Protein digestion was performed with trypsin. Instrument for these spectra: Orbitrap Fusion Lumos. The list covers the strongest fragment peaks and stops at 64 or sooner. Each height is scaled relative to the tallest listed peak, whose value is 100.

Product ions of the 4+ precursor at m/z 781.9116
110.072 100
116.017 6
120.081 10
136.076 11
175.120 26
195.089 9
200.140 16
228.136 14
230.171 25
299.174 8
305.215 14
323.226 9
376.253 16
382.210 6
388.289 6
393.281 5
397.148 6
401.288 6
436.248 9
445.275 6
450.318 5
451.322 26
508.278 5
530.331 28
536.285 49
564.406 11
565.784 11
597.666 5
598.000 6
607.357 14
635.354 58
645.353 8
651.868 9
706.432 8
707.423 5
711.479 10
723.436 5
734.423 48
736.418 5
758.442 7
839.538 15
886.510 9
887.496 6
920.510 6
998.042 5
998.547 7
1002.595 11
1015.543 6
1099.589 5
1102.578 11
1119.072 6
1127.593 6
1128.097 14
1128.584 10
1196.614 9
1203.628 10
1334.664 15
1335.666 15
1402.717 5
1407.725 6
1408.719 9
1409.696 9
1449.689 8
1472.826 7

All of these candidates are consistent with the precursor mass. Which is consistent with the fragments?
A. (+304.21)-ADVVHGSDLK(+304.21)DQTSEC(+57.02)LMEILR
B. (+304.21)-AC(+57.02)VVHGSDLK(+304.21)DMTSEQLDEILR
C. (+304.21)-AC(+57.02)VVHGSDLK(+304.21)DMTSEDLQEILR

Candidate B. The b and y ions that match come to 4 for A, 21 for B and 19 for C.

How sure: very likely
Peak assignments: 110.072: immonium H, 175.120: y1, 195.089: int(HG), 305.215: cleaved tag, 376.253: b1, 397.148: int(HGSD), 401.288: y3, 436.248: b5 2+, 508.278: b7 2+, 530.331: y4, 536.285: b2, 565.784: b8 2+, 597.666: b11 3+, 598.000: b11 3+ M+1, 607.357: a3, 635.354: b3, 645.353: y5, 706.432: a4, 734.423: b4, 758.442: y6, 886.510: y7, 998.042: y14 2+, 998.547: y14 2+ M+1, 1015.543: b7, 1102.578: y9, 1119.072: y17-NH3 2+, 1127.593: y17 2+, 1128.097: y17 2+ M+1, 1203.628: y10, 1334.664: y11, 1335.666: y11 M+1, 1449.689: y12